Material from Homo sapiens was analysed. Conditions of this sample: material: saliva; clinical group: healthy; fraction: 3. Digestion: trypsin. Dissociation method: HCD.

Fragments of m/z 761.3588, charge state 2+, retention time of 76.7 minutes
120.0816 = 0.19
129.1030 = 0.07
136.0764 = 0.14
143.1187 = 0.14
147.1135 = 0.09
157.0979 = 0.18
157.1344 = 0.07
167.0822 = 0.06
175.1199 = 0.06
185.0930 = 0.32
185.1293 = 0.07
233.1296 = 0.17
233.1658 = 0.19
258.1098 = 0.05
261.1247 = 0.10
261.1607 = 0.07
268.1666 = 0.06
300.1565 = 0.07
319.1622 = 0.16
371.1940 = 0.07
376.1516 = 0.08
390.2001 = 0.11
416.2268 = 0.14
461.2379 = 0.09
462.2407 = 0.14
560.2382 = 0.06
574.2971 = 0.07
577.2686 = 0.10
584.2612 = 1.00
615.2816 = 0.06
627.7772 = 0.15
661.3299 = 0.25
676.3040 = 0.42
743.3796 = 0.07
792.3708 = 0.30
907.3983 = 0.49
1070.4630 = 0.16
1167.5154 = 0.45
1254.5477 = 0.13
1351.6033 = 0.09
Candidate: GLPSPYN[Deamidated]MSSAPGSR
Chance of being right: 0.99
Molecular formula: C64H100N18O23S
Intensity explained: 75%
Cleavages seen: 10 of 14
Organism: Homo sapiens
Interpreted peaks: 175.1199 -> y1, 416.2268 -> y4, 574.2971 -> y6, 661.3299 -> y7, 792.3708 -> y8, 907.3983 -> y9, 1070.4630 -> y10, 1167.5154 -> y11, 584.2612 -> y11(2+), 1254.5477 -> y12, 627.7772 -> y12(2+), 1351.6033 -> y13, 676.3040 -> y13(2+), 268.1666 -> b3, 143.1187 -> a2, 157.0979 -> int PS-CO, 167.0822 -> int PS-H2O, 185.0930 -> int PS, 233.1296 -> int PY-CO, 261.1247 -> int PY, 376.1516 -> int PYN[Deamidated], 560.2382 -> int PSPYN[Deamidated], 136.0764 -> Y immonium